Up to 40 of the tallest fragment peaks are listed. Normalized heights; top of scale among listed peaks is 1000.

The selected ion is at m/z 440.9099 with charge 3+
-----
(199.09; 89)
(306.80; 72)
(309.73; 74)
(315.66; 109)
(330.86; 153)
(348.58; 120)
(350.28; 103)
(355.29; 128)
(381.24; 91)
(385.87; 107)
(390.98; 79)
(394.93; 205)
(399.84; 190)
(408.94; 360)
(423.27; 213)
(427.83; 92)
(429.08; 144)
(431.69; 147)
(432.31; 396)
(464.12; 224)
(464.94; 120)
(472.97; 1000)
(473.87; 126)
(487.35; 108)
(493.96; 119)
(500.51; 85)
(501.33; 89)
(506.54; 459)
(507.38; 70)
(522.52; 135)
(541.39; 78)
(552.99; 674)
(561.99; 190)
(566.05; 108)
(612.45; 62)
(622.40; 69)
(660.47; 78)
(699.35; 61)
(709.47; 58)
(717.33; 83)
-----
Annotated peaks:
- b2, 199.09
- b7^2, 306.80
- b8^2, 350.28
- y7^2, 355.29
- y8^2, 390.98
- b6, 541.39
- y12^2, 561.99
- b7, 612.45
- y6, 622.40
- b8, 699.35
- y7, 709.47
Leading candidate: VVLTGAASDAAFAK
Assignment confidence: high, 90%
Chemical formula: C59H97N15O19 | Mass error: -0.5 ppm | Matched intensity: 14%

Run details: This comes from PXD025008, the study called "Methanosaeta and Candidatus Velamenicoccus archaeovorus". Sample conditions: run type: fraction series; organism: Methanosaeta and Candidatus Velamenicoccus archaeovorus (enrichment culture); material: cells; medium: methanogenic medium with limonene as carbon source; extract: 10 000 S pellet (10kS cells); fraction: gel slice 01. enzyme=trypsin. Setup: LTQ Orbitrap Velos, CID. Expect fragment mass errors of up to 0.5 m/z.